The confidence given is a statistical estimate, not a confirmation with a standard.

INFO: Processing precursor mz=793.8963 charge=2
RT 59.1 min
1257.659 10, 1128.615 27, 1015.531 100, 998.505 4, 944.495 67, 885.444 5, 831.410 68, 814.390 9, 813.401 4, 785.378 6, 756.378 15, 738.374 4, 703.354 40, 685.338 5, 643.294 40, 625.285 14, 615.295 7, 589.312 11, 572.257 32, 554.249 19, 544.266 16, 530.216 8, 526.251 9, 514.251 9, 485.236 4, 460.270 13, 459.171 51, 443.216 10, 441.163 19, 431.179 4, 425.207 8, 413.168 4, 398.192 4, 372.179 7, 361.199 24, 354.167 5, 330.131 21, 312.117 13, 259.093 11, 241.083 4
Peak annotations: 361.199 y(2), 460.270 y(3), 589.312 y(4), 703.354 y(5), 831.410 y(6), 944.495 y(7), 1015.531 y(8), 1128.615 y(9), 1257.659 y(10), 330.131 b(3), 459.171 b(4), 572.257 b(5), 643.294 b(6), 756.378 b(7), 685.338 y(5)-H2O, 813.401 y(6)-H2O, 814.390 y(6)-NH3, 998.505 y(8)-NH3, 312.117 b(3)-H2O, 441.163 b(4)-H2O, 554.249 b(5)-H2O, 625.285 b(6)-H2O, 738.374 b(7)-H2O, 431.179 a(4), 544.266 a(5), 615.295 a(6), 785.378 precursor-NH3++, 241.083 internal-EE-H2O, 259.093 internal-EE, 354.167 internal-EEI-H2O, 372.179 internal-EEI, 443.216 internal-AEEI, 485.236 internal-LQNE
Top candidate: EAEEIALQNEVWR
Match probability: 0.98
Modifications: none
Formula: C69H107N19O24
Error: +2.8 ppm
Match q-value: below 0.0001
Precursor neutral mass: 1585.778 Da

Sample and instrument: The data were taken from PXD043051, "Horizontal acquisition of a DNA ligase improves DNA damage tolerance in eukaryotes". Sample organism: Adineta vaga. Conditions of this sample: material: whole animal soluble protein extract. Digest: trypsin. These spectra were measured on timsTOF Pro.